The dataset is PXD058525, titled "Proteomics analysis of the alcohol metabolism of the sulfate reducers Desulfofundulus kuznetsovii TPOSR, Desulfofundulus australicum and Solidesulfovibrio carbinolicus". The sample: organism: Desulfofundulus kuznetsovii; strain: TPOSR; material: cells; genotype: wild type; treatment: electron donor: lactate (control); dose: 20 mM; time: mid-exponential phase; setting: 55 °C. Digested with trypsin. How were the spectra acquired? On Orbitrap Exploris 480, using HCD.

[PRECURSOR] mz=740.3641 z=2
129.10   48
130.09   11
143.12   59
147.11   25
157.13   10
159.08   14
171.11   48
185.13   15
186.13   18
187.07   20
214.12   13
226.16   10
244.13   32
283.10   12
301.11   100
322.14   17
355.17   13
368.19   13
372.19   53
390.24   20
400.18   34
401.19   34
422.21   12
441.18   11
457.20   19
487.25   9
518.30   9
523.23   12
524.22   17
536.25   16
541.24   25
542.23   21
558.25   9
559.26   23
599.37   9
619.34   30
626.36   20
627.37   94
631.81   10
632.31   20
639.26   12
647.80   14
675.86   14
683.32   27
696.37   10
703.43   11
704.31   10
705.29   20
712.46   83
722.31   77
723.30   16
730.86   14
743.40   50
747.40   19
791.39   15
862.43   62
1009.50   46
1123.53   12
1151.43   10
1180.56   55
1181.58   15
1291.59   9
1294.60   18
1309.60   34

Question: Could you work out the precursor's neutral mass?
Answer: In daltons, 1478.714, from (m/z − 1.00728) × 2.

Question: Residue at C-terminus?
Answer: That is lysine (K).

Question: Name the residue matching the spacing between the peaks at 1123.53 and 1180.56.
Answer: Taking the difference yields 57.03, in agreement with glycine (G), residue mass 57.02.

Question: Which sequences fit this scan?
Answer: AVEGNFDQTQSGVK
Conf.: fairly confident, 90%
Not ruled out: none

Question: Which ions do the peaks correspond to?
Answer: 147.11 is y1, 390.24 is y4, 518.30 is y5, 619.34 is y6, 747.40 is y7, 862.43 is y8, 1009.50 is y9, 1123.53 is y10, 1180.56 is y11, 1309.60 is y12, 171.11 is b2, 129.10 is y1-H2O, 130.09 is y1-NH3, 1291.59 is y12-H2O, 143.12 is a2, 244.13 is internal SGV, 283.10 is internal EGN-H2O, 301.11 is internal EGN, 372.19 is internal QSGV, 400.18 is internal VEGN